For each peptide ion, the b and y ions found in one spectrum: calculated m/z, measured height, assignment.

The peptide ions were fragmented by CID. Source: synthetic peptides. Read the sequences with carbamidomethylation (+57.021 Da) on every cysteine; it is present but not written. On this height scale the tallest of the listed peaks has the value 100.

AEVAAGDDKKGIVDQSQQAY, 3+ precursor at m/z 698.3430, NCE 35
mz[201.0870]=2 b2
mz[253.1183]=3 y2
mz[300.1554]=3 b3
mz[371.1925]=3 b4
mz[381.1768]=1 y3
mz[442.2296]=3 b5
mz[578.3038]=3 b12++
mz[596.2675]=2 y5
mz[614.2780]=27 b7
mz[627.8381]=10 b13++
mz[682.8621]=2 y12++
mz[685.3515]=2 b14++
mz[729.3050]=1 b8
mz[740.3755]=2 y13++
mz[749.3808]=3 b15++
mz[792.8969]=4 b16++
mz[797.8890]=2 y14++
mz[826.3997]=17 y15++
mz[839.3530]=3 y7
mz[857.4000]=19 b9
mz[861.9183]=14 y16++
mz[897.4368]=24 y17++
mz[920.9554]=51 b18++
mz[938.4214]=11 y8
mz[946.9711]=30 y18++
mz[956.4739]=100 b19++

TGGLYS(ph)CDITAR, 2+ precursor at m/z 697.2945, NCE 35
mz[216.0979]=26 b3
mz[246.1561]=10 y2
mz[329.1819]=46 b4
mz[347.2037]=100 y3
mz[368.1763]=2 y6++
mz[451.6755]=10 y7++
mz[460.2878]=36 y4
mz[492.2453]=28 b5
mz[533.2072]=17 y8++
mz[575.3148]=31 y5
mz[589.7492]=40 y9++
mz[618.2599]=39 y10++
mz[646.7707]=16 y11++
mz[735.3454]=44 y6
mz[819.2743]=4 b7
mz[902.3438]=80 y7
mz[934.3012]=15 b8
mz[1047.3853]=12 b9
mz[1065.4071]=63 y8
mz[1148.4330]=4 b10
mz[1178.4912]=4 y9
mz[1235.5126]=5 y10

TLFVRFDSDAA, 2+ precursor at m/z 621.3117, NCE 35
mz[215.1390]=9 b2
mz[276.1190]=1 y3
mz[362.2074]=6 b3
mz[363.1510]=5 y4
mz[440.2398]=1 b7++
mz[461.2758]=4 b4
mz[478.1780]=3 y5
mz[514.2458]=18 y9++
mz[541.2693]=21 b9++
mz[570.7878]=3 y10++
mz[576.7878]=100 b10++
mz[764.4454]=5 b6
mz[781.3475]=11 y7
mz[879.4723]=15 b7
mz[880.4159]=19 y8
mz[966.5043]=6 b8
mz[1027.4844]=40 y9
mz[1081.5312]=12 b9
mz[1152.5684]=1 b10

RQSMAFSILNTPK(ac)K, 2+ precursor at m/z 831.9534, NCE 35
mz[285.1670]=1 b2
mz[317.2183]=11 y2
mz[372.1990]=2 b3
mz[404.6922]=1 b7++
mz[414.2711]=78 y3
mz[471.7846]=4 y8++
mz[503.2395]=5 b4
mz[515.3188]=21 y4
mz[517.7762]=1 b9++
mz[545.3188]=1 y9++
mz[574.2766]=12 b5
mz[580.8373]=1 y10++
mz[625.3215]=3 b11++
mz[629.3617]=17 y5
mz[646.3575]=3 y11++
mz[673.8479]=2 b12++
mz[689.8736]=3 y12++
mz[721.3450]=22 b6
mz[742.4457]=33 y6
mz[753.9029]=4 y13++
mz[758.9007]=15 b13++
mz[808.3770]=17 b7
mz[855.5298]=6 y7
mz[921.4611]=40 b8
mz[942.5618]=15 y8
mz[1034.5452]=51 b9
mz[1089.6302]=7 y9
mz[1148.5881]=37 b10
mz[1160.6674]=5 y10
mz[1249.6357]=100 b11
mz[1291.7079]=2 y11
mz[1346.6885]=3 b12
mz[1378.7399]=2 y12
mz[1506.7985]=4 y13
mz[1516.7941]=10 b13

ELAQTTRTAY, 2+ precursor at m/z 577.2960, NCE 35
mz[182.0812]=34 y1
mz[243.1339]=14 b2
mz[253.1183]=22 y2
mz[314.1711]=9 b3
mz[354.1660]=16 y3
mz[356.6848]=1 y6++
mz[400.7167]=2 b7++
mz[420.7141]=15 y7++
mz[442.2296]=44 b4
mz[451.2405]=31 b8++
mz[456.2327]=26 y8++
mz[486.7591]=100 b9++
mz[510.2671]=34 y4
mz[512.7747]=3 y9++
mz[543.2773]=10 b5
mz[611.3148]=52 y5
mz[644.3250]=3 b6
mz[712.3624]=94 y6
mz[800.4261]=26 b7
mz[840.4210]=34 y7
mz[901.4738]=26 b8
mz[911.4581]=38 y8
mz[972.5109]=51 b9

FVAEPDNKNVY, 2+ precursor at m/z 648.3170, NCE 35
mz[247.1441]=8 b2
mz[281.1496]=3 y2
mz[318.1812]=5 b3
mz[425.2087]=3 y7++
mz[447.2238]=20 b4
mz[451.2243]=2 b8++
mz[508.2458]=24 b9++
mz[525.2485]=3 y9++
mz[544.2766]=59 b5
mz[557.7800]=100 b10++
mz[637.3304]=1 y5
mz[773.3464]=2 b7
mz[849.4101]=30 y7
mz[901.4414]=4 b8
mz[978.4527]=4 y8
mz[1015.4843]=23 b9
mz[1049.4899]=10 y9
mz[1114.5527]=19 b10

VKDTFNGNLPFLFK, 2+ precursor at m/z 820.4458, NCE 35
mz[294.1812]=9 y2
mz[343.1976]=2 b3
mz[381.6927]=1 b7++
mz[407.2653]=6 y3
mz[439.7604]=4 y7++
mz[444.2453]=2 b4
mz[468.2711]=2 y8++
mz[495.2562]=1 b9++
mz[525.2925]=2 y9++
mz[543.7825]=7 b10++
mz[554.3337]=8 y4
mz[591.3137]=2 b5
mz[617.3168]=3 b11++
mz[649.3506]=100 y11++
mz[651.3865]=64 y5
mz[673.8588]=8 b12++
mz[705.3566]=19 b6
mz[706.8641]=10 y12++
mz[747.3930]=9 b13++
mz[762.3781]=26 b7
mz[764.4705]=27 y6
mz[770.9116]=21 y13++
mz[876.4210]=9 b8
mz[878.5134]=11 y7
mz[935.5349]=40 y8
mz[989.5051]=35 b9
mz[1049.5779]=1 y9
mz[1086.5579]=4 b10
mz[1196.6462]=1 y10
mz[1233.6262]=6 b11
mz[1297.6940]=1 y11
mz[1346.7103]=11 b12
mz[1493.7787]=7 b13

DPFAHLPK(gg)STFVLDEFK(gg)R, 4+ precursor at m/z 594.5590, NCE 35
mz[175.1190]=2 y1
mz[213.0870]=4 b2
mz[282.6663]=3 y3++
mz[341.1714]=1 b6++
mz[347.1876]=4 y4++
mz[360.1554]=6 b3
mz[403.5401]=1 b10+++
mz[404.7010]=9 y5++
mz[417.2568]=14 y2
mz[431.1925]=4 b4
mz[452.5629]=4 b11+++
mz[461.2431]=20 y6++
mz[485.5858]=7 b12+++
mz[510.7667]=10 b8++
mz[523.2805]=11 b13+++
mz[554.2827]=3 b9++
mz[561.6227]=18 b14+++
mz[564.3253]=28 y3
mz[568.2514]=7 b5
mz[584.3115]=4 y8++
mz[603.3282]=2 y13+++
mz[604.8066]=6 b10++
mz[634.8353]=4 y9++
mz[649.0145]=12 y14+++
mz[653.6597]=2 b16+++
mz[672.6935]=35 y15+++
mz[678.3513]=19 y10++
mz[681.3355]=13 b6
mz[693.3679]=17 y4
mz[721.7164]=100 y16+++
mz[727.8750]=26 b12++
mz[734.3724]=9 b17+++
mz[754.0673]=14 y17+++
mz[778.3882]=5 b7
mz[784.4170]=17 b13++
mz[799.4203]=3 y11++
mz[808.3948]=38 y5
mz[841.9305]=7 b14++
mz[847.9467]=7 y12++
mz[904.4887]=2 y13++
mz[906.4518]=9 b15++
mz[921.4789]=12 y6
mz[979.9860]=1 b16++
mz[1020.5472]=3 y7

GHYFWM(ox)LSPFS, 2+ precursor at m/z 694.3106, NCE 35
mz[350.1711]=5 y3
mz[437.2031]=2 y4
mz[641.7893]=15 b10++
mz[665.7999]=100 y10++
mz[838.3341]=1 b6
mz[951.4182]=3 b7
mz[1038.4502]=10 b8

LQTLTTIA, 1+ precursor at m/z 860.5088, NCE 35
mz[456.2816]=2 b4
mz[518.3184]=1 y5
mz[557.3293]=8 b5
mz[619.3661]=4 y6
mz[658.3770]=16 b6
mz[771.4611]=100 b7

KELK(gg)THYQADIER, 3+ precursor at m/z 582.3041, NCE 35
mz[175.1190]=3 y1
mz[258.1448]=2 b2
mz[304.1616]=2 y2
mz[357.7109]=3 b5++
mz[371.2289]=2 b3
mz[417.2456]=42 y3
mz[426.2403]=11 b6++
mz[447.7194]=7 y7++
mz[507.7720]=23 b7++
mz[516.2489]=13 y8++
mz[532.2725]=11 y4
mz[566.7727]=10 y9++
mz[571.8013]=12 b8++
mz[603.3097]=34 y5
mz[607.3198]=10 b9++
mz[613.3668]=4 b4
mz[664.8333]=28 b10++
mz[687.8417]=11 y10++
mz[714.4145]=8 b5
mz[721.3754]=3 b11++
mz[731.3682]=31 y6
mz[744.3837]=38 y11++
mz[785.8966]=16 b12++
mz[808.9050]=100 y12++
mz[851.4734]=11 b6
mz[894.4316]=23 y7
mz[1014.5367]=3 b7
mz[1031.4905]=4 y8
mz[1132.5382]=4 y9

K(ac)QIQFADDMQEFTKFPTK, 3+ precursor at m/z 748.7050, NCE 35
mz[299.1714]=11 b2
mz[345.2133]=4 y3
mz[412.2554]=7 b3
mz[492.2816]=6 y4
mz[499.2713]=1 y8++
mz[540.3140]=4 b4
mz[560.2606]=2 b9++
mz[563.3006]=1 y9++
mz[620.3766]=4 y5
mz[628.8208]=6 y10++
mz[686.3343]=9 y11++
mz[687.3824]=5 b5
mz[688.8112]=4 b11++
mz[721.4243]=10 y6
mz[758.4196]=1 b6
mz[779.3663]=11 y13++
mz[812.8692]=2 b13++
mz[852.9005]=22 y14++
mz[868.4927]=5 y7
mz[873.4465]=3 b7
mz[916.9298]=28 y15++
mz[950.4509]=3 b15++
mz[973.4719]=100 y16++
mz[988.4734]=3 b8
mz[997.5353]=4 y8
mz[998.9773]=3 b16++
mz[1037.5011]=8 y17++
mz[1049.5011]=2 b17++
mz[1125.5939]=1 y9